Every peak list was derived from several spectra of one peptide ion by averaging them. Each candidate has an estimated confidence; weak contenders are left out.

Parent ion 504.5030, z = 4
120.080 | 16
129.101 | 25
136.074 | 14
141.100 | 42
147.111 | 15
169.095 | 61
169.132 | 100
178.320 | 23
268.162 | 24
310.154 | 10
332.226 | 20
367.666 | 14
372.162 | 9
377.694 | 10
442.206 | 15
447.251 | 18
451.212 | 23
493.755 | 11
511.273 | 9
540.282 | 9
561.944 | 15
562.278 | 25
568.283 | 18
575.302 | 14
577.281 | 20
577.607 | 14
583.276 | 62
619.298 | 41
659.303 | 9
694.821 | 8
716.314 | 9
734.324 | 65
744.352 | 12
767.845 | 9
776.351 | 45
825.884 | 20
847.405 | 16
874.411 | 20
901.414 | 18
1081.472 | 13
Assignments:
y1: 147.111
y3: 332.226
y4: 447.251
y5: 562.278
y6: 619.298
y6^2: 310.154
y7: 734.324
y7^2: 367.666
y8: 847.405
y10: 1081.472
y12^2: 659.303
y13^2: 694.821
y14^2: 776.351
y15^2: 825.884
y16^2: 874.411
y16^3: 583.276
b2: 169.095
b3: 268.162
b10^2: 511.273
y1-H2O: 129.101
y7-H2O: 716.314
y14-CH4SO^2: 744.352
y14-NH3^2: 767.845
a2: 141.100
internal-YAH: 372.162
internal-PVYAH: 568.283
Imm-Y: 136.074
Best match: APVPVYAHVSM(+15.99)IN(+0.98)GDDGKK (99%)
PTMs: oxidation on M11 and deamidation on N13; Calculated mass: 2013.9830 Da; Intensity explained: 69%; Bonds covered: 15 of 18; From protein: Glutamate--tRNA ligase (gltX, P04805); Protein positions: 219-237

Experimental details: Origin (species): Escherichia coli. Dissociation method: HCD.